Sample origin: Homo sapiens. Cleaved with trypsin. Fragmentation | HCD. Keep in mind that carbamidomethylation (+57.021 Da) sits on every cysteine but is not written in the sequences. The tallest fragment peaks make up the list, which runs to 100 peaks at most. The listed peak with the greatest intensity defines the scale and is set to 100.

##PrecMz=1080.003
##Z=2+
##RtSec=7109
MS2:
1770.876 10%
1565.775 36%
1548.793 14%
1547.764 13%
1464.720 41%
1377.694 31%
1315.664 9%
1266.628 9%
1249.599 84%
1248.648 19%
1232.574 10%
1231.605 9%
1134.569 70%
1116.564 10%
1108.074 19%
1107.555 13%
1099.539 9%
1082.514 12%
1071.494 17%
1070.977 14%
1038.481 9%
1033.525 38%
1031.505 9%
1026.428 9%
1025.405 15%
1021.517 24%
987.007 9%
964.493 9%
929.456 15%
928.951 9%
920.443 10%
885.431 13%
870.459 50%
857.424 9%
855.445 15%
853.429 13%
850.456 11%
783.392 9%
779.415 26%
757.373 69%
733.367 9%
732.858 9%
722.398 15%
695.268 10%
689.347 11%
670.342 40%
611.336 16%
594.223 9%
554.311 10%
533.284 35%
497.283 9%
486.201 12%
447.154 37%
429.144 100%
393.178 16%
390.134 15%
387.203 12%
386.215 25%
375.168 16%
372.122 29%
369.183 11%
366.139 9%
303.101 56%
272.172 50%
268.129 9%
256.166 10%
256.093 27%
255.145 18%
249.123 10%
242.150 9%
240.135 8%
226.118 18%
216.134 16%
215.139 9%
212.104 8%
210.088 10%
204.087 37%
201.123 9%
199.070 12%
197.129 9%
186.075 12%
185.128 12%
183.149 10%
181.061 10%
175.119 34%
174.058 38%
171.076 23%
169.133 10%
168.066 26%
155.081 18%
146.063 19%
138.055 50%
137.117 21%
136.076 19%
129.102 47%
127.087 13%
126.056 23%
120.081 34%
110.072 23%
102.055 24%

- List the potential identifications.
  * (+42.01)-MESGFTSKDTYLSHFNPR: 99%

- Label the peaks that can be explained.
  immonium E (102.06) | immonium H (110.07) | immonium F (120.08) | immonium Y (136.08) | a_1 (146.06) | b_1 (174.06) | y_1 (175.12) | int(LS) (201.12) | int(NP) (212.10) | int(SK) (216.13) | int(FT) (249.12) | y_2-NH3 (255.15) | y_2 (272.17) | b_2 (303.10) | y_3-NH3 (369.18) | b_3-H2O (372.12) | y_3 (386.22) | b_3 (390.13) | int(SGFT) (393.18) | b_4-H2O (429.14) | b_4 (447.15) | y_4 (533.28) | b_5 (594.22) | y_5 (670.34) | y_11²⁺ (689.35) | b_6 (695.27) | y_12²⁺ (732.86) | y_6 (757.37) | y_13²⁺ (783.39) | y_7-NH3 (853.43) | y_7 (870.46) | y_15²⁺ (885.43) | y_16-NH3²⁺ (920.44) | y_16²⁺ (928.95) | y_16²⁺ M+1 (929.46) | y_8 (1033.53) | precursor-NH3²⁺ (1071.49) | y_9-H2O (1116.56) | y_9 (1134.57) | y_10-NH3 (1232.57) | y_10 (1249.60) | y_11 (1377.69) | y_12 (1464.72) | y_13-H2O (1547.76) | y_13 (1565.78)

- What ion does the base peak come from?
  The peak at m/z 429.144 is the ion b_4-H2O, which here means the first 4 residues (MESG), charge 1+ after loss of water.

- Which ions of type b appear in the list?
  b1, b2, b3, b4, b5 and b6.